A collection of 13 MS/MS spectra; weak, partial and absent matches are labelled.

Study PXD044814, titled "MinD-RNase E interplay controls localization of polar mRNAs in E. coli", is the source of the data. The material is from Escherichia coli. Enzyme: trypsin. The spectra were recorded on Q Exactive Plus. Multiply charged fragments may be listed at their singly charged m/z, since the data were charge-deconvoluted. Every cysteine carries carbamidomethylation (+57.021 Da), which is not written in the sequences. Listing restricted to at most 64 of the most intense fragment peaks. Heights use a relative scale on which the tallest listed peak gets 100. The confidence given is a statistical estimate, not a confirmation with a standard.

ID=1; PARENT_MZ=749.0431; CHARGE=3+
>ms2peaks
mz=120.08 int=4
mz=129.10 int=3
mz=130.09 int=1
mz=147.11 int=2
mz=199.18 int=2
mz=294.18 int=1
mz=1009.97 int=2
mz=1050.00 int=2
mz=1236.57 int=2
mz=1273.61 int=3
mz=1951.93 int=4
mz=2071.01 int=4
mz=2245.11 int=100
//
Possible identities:
1. ILESFRPEERFPMMSTFK [about even, 60%]
Labelled peaks:
147.11	y1 +K
294.18	y2 +F
1273.61	y10
1009.97	y16++
1951.93	b16
1050.00	b17++ +F
129.10	y1-H2O
130.09	y1-NH3
199.18	a2
2245.11	parent
120.08	F immonium

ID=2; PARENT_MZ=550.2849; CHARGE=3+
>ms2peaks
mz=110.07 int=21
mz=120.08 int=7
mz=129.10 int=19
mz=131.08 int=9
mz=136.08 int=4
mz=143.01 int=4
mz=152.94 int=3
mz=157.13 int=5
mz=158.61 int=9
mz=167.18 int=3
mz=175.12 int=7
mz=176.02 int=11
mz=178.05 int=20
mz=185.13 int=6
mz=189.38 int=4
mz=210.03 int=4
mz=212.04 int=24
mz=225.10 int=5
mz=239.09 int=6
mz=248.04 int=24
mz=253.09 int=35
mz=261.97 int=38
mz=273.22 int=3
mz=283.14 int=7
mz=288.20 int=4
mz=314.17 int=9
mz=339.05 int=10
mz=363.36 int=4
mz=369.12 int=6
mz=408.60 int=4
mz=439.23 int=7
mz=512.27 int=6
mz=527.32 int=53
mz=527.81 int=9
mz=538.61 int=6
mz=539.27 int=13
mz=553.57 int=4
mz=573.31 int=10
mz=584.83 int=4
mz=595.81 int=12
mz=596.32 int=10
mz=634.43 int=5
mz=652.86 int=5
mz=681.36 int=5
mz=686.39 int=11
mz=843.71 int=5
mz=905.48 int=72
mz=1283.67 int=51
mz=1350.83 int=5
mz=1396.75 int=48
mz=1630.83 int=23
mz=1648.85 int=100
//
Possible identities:
1. DHLDDPVIGELRNR [highly likely, 90%]
Modifications: none; Elemental formula: C69H113N23O24; From protein: NADH-quinone oxidoreductase subunit C/D (nuoC, Q8XCW9); Protein's organism: Escherichia coli
Labelled peaks:
175.12	y1 +R
527.32	y9++
584.83	y10++ +D
1283.67	y11 +D
1396.75	y12 +L
253.09	b2 +DH
225.10	a2
1648.85	parent
110.07	H immonium

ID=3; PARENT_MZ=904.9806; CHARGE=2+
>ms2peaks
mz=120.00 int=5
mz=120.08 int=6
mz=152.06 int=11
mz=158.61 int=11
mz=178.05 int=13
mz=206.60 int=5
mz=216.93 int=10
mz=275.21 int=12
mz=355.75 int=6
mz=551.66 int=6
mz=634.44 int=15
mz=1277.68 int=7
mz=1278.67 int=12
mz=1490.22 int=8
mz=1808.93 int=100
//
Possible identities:
1. EGVFVNGAAQGYLIDKK [about even, 60%]
Labelled peaks:
275.21	y2 +KK
1277.68	y12
120.08	F immonium

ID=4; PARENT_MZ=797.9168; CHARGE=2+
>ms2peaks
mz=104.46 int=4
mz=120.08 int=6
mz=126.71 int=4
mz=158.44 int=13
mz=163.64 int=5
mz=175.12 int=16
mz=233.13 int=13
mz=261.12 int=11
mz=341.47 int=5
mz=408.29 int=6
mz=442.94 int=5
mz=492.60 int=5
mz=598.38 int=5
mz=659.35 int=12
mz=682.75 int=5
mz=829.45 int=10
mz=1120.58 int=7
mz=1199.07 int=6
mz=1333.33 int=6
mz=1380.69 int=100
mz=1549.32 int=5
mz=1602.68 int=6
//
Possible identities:
1. LTPYYQGIGPAWTK [highly likely, 90%]
Modifications: none; Elemental formula: C77H111N17O20; From protein: Aerobic glycerol-3-phosphate dehydrogenase (glpD, P13035); Protein's organism: Escherichia coli
Labelled peaks:
659.35	y6
829.45	y8 +GI
1120.58	y10 +YQ
1380.69	y12 +PY
233.13	internal PY-CO
261.12	internal PY

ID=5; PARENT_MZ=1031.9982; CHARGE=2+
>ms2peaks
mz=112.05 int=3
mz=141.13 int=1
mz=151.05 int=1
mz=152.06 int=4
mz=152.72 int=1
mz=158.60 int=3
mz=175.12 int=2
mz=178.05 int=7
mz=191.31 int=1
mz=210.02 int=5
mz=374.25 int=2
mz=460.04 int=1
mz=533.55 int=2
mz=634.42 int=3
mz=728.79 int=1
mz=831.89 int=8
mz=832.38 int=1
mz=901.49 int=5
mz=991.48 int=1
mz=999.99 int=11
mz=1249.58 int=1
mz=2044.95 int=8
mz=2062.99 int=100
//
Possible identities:
1. ATIDGLENM(+15.99)NSPEMVAAKR [highly likely, 90%]
Modifications: oxidation on M9; Elemental formula: C84H143N25O31S2; From protein: Small ribosomal subunit protein uS5 (rpsE, P0A7W3); Protein's organism: Escherichia coli
Labelled peaks:
175.12	y1 +R
374.25	y3 +AK
901.49	y8
1249.58	y11 +M(+15.99)NS
831.89	y15++
999.99	parent-CH4SO++

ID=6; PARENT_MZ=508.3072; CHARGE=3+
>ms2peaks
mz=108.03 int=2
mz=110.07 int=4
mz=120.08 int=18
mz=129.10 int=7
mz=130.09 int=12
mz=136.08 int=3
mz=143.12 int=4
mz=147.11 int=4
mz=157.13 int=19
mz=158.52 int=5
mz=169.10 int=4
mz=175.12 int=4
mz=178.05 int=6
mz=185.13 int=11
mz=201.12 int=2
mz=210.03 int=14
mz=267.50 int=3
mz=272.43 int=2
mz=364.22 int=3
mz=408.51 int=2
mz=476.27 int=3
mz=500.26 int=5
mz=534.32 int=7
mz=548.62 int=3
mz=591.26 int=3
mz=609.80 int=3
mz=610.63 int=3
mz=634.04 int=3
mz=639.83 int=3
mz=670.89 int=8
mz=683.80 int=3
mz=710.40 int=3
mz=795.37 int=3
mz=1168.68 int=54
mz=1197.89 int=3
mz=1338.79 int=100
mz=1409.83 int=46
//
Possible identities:
1. LAGITVPDRVNVIR [highly likely, 90%]
Modifications: none; Elemental formula: C67H119N21O19; From protein: NADH-quinone oxidoreductase subunit C/D (nuoC, P33599); Protein's organism: Escherichia coli
Labelled peaks:
175.12	y1 +R
534.32	y9++
1168.68	y10 +T
1338.79	y12 +GI
1409.83	y13 +A
185.13	b2 +LA
476.27	y8-NH3++
157.13	a2
201.12	internal TV

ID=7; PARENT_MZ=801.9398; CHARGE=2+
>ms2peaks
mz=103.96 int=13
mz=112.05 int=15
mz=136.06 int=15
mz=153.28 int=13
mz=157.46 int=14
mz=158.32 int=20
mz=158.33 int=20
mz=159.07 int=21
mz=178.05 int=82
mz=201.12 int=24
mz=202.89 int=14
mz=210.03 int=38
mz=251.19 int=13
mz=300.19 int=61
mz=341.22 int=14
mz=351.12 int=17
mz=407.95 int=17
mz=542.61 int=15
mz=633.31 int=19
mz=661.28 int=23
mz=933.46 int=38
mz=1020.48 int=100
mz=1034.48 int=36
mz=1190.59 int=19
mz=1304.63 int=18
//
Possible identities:
1. SLVLGISGGQDSTLAGK [highly likely, 90%]
Modifications: none; Elemental formula: C68H119N19O25; From protein: NH(3)-dependent NAD(+) synthetase (nadE, Q8XDZ9); Protein's organism: Escherichia coli
Labelled peaks:
933.46	y10
1020.48	y11 +S
1190.59	y13 +GI
201.12	b2 +SL
300.19	b3 +V

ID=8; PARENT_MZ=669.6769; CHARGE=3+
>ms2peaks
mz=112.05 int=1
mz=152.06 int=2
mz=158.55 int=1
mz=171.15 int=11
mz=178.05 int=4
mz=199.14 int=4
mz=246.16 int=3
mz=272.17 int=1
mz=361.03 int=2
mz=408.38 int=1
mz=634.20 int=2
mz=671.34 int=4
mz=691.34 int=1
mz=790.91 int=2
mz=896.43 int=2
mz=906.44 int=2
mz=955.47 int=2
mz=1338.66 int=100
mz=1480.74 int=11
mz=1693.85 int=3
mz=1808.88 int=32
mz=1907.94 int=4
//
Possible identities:
1. VVDNVVQTMRDISTSSQK [highly likely, 90%]
Modifications: none; Elemental formula: C82H143N25O31S; From protein: Methyl-accepting chemotaxis protein I (tsr, P02942); Protein's organism: Escherichia coli
Labelled peaks:
691.34	y12++
1480.74	y13 +V
1693.85	y15 +NV
1808.88	y16 +D
1907.94	y17 +V
199.14	b2 +VV
896.43	y16-NH3++
171.15	a2

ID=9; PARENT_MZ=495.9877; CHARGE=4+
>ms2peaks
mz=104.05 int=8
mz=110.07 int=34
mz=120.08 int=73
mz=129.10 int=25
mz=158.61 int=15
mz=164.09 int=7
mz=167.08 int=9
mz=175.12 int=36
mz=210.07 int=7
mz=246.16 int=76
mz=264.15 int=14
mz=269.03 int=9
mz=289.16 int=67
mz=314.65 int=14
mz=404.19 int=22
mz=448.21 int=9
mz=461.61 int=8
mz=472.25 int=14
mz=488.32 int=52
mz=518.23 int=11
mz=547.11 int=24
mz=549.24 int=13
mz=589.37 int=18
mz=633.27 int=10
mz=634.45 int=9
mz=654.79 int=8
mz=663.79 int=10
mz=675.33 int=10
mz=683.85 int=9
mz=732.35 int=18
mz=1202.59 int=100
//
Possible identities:
1. TDRVMNSRLEFNNDNR [highly likely, 90%]
Modifications: none; Elemental formula: C79H129N29O29S; From protein: Pyruvate kinase I (pykF, P0AD62); Protein's organism: Escherichia coli
Labelled peaks:
175.12	y1 +R
289.16	y2 +N
404.19	y3 +D
518.23	y4 +N
472.25	b4
1202.59	b10
675.33	b11++ +F
732.35	b12++ +N
104.05	M immonium
120.08	F immonium

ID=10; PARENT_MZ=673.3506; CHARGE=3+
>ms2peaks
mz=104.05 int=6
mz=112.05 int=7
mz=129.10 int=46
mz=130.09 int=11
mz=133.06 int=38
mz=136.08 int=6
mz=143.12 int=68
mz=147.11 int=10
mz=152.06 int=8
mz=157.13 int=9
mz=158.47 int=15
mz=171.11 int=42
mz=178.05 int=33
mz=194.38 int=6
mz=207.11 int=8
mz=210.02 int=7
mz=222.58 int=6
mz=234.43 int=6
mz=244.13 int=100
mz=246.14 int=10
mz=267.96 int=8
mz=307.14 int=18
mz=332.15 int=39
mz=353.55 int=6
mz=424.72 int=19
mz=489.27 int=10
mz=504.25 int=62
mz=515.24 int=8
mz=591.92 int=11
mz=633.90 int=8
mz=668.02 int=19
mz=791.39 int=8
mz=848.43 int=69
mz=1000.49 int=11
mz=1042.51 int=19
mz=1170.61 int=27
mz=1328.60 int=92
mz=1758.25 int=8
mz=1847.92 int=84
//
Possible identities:
1. AVEEARAVTDKPSLLMCK [highly likely, 90%]
Modifications: only the fixed ones; Elemental formula: C85H148N24O28S2; From protein: Transketolase 1 (tktA, P27302); Protein's organism: Escherichia coli
Labelled peaks:
147.11	y1 +K
307.14	y2 +C
848.43	y7
424.72	y7++
1847.92	y16
171.11	b2 +AV
1042.51	b10
1170.61	b11 +K
129.10	y1-H2O
130.09	y1-NH3
143.12	a2
104.05	M immonium

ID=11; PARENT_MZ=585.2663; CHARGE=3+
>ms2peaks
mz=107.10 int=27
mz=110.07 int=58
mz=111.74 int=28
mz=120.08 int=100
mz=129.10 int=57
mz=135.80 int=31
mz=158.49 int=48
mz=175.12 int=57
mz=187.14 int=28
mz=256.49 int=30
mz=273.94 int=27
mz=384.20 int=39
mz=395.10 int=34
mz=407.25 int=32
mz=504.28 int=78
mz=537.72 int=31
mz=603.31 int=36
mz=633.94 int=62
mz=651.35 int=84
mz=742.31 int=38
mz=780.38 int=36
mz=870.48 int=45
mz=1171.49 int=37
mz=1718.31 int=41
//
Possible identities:
1. HVFNDEMTEFDLTR [highly likely, 90%]
Modifications: none; Elemental formula: C76H112N20O26S; From protein: D-2-hydroxyglutarate dehydrogenase (ydiJ, P77748); Protein's organism: Escherichia coli
Labelled peaks:
175.12	y1 +R
504.28	y4 +DLT
651.35	y5 +F
780.38	y6 +E
384.20	b3 +HVF
742.31	b6 +NDE
110.07	H immonium
120.08	F immonium

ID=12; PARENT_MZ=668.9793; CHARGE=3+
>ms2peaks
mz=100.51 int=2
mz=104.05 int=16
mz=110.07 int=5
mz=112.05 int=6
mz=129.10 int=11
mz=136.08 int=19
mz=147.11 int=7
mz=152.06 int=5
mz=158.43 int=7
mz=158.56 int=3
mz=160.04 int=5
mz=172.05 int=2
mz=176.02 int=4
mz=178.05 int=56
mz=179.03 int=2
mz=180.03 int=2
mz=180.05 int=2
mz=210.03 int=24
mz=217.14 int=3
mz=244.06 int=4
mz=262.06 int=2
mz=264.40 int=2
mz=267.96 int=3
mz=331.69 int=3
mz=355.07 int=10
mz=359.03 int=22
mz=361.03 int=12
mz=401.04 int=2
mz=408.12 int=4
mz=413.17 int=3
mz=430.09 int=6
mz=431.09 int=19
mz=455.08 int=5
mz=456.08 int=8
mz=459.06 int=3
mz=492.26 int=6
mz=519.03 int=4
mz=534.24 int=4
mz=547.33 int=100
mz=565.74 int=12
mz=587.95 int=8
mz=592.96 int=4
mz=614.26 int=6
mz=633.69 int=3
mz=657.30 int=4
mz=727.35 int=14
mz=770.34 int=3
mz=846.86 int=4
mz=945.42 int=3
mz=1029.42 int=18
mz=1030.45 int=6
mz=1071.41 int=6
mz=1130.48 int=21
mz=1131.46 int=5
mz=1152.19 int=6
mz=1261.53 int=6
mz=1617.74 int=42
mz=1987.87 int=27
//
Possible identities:
1. (-17.03)-QYLPNHNAGSYDDPRFK [highly likely, 85%]
Modifications: cyclisation to pyroglutamate on the N-terminus; Elemental formula: C90H125N25O28; From protein: Polyamine aminopropyltransferase (speE, P66834); Protein's organism: Escherichia coli
Labelled peaks:
147.11	y1 +K
547.33	y4 +PRF
331.69	y5++ +D
1617.74	y14
129.10	y1-H2O
534.24	y9-NH3++
110.07	H immonium
136.08	Y immonium

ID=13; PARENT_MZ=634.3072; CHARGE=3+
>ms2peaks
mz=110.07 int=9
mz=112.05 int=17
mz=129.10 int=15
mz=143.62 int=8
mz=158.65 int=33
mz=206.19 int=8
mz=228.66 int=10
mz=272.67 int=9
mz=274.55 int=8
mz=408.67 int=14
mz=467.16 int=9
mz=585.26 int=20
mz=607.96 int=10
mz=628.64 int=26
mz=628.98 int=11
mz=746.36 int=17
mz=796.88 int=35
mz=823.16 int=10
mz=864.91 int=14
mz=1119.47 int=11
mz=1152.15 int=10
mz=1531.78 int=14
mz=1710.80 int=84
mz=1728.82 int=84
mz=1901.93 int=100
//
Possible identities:
1. ATHTDSVSSEQVDNVRR [about even, 60%]
Labelled peaks:
272.67	y4++
1728.82	y15
864.91	y15++
1710.80	y15-H2O
628.64	parent-NH3+++
110.07	H immonium